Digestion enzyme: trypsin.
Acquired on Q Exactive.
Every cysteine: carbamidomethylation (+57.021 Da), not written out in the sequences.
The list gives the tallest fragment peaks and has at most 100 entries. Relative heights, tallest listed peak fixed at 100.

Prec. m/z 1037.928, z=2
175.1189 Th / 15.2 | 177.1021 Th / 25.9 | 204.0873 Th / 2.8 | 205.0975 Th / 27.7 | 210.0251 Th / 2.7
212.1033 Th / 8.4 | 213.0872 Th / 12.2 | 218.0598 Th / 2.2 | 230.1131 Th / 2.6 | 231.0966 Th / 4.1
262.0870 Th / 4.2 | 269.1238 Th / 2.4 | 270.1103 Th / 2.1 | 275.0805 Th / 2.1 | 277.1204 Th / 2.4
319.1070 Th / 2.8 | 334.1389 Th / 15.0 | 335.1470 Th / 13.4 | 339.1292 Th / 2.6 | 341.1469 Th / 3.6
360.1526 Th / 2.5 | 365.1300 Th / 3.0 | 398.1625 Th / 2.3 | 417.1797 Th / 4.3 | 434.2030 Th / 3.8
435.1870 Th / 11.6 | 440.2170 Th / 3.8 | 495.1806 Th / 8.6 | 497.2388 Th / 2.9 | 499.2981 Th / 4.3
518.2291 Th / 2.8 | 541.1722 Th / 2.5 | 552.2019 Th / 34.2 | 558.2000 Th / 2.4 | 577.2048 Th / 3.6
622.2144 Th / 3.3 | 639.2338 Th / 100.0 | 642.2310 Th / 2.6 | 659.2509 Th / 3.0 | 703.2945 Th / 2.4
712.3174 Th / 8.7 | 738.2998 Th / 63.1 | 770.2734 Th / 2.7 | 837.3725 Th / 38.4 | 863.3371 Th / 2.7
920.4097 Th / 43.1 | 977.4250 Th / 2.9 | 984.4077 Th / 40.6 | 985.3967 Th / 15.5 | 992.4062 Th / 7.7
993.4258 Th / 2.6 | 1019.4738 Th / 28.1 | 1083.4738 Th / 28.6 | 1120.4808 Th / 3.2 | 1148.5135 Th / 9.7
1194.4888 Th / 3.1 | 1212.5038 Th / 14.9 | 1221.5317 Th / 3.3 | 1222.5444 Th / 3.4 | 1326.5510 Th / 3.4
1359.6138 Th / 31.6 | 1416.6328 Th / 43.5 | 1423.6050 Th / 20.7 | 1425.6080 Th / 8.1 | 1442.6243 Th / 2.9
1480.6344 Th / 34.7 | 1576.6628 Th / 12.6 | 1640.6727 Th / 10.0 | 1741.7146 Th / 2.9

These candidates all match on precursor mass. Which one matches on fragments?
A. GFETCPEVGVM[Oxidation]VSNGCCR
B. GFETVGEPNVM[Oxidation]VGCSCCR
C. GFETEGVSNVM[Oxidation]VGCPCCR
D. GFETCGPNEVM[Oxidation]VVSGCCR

Answer: D

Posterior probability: 0.99
Peaks accounted for: y1 175.1189, y2 335.1470, y3 495.1806, y4 552.2019, y5 639.2338, y6 738.2998, y7 837.3725, y8 984.4077, y9 1083.4738, y10 1212.5038, y11 1326.5510, y12 1423.6050, y12^2+ 712.3174, y13 1480.6344, y14 1640.6727, y15 1741.7146, b2 205.0975, b3 334.1389, b4 435.1870, b8 863.3371, y5-NH3 622.2144, y8-CH4SO 920.4097, y9-CH4SO 1019.4738, y10-CH4SO 1148.5135, y12-CH4SO 1359.6138, y13-CH4SO 1416.6328, y14-CH4SO 1576.6628, b4-H2O 417.1797, b5-H2O 577.2048, a2 177.1021, internal PN 212.1033, internal ET-H2O 213.0872, internal CG 218.0598, internal ET 231.0966, internal TC 262.0870, internal GPN 269.1238, internal FE 277.1204, internal TCG 319.1070, internal PNE 341.1469, internal PNEV 440.2170